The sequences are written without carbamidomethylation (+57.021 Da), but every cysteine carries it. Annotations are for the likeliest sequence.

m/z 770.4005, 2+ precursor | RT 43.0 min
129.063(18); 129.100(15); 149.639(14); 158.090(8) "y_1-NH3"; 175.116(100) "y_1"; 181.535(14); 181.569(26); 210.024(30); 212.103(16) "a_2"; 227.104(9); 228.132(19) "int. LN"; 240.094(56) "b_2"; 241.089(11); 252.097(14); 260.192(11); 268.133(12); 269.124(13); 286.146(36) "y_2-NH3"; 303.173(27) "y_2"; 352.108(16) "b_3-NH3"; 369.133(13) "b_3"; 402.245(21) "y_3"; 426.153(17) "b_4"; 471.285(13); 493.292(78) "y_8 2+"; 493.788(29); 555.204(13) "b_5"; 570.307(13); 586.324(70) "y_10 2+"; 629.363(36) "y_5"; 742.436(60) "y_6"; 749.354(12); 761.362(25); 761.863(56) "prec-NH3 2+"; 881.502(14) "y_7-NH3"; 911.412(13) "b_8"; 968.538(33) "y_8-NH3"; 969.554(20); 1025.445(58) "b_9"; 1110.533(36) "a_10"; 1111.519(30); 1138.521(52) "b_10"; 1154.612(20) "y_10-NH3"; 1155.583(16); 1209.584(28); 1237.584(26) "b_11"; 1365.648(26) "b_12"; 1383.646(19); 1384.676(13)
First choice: (pyro)-QQEGESRLNLVQR, high, 99%
Modified residues: cyclisation to pyroglutamate on the N-terminus | Elemental formula: C63H106N22O23 | Mass error: +4.1 ppm | Neutral mass: 1538.786 Da

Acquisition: Source species: Homo sapiens. The study asks how zinc deficiency changes the secreted mucin O-glycoproteome (mucinome) of the human goblet cell model HT29-MTX. Cells were grown under zinc deficient, zinc adequate and control conditions in biological triplicates, and mucins in the culture supernatant (plus one cell lysate) were enriched and analysed by glycoproteomics. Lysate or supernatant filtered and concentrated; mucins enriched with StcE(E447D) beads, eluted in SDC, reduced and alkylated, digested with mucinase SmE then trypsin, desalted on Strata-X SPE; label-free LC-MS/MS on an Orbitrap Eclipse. Protein cleavage by trypsin. Fragmentation by HCD; spectra measured on Orbitrap Eclipse.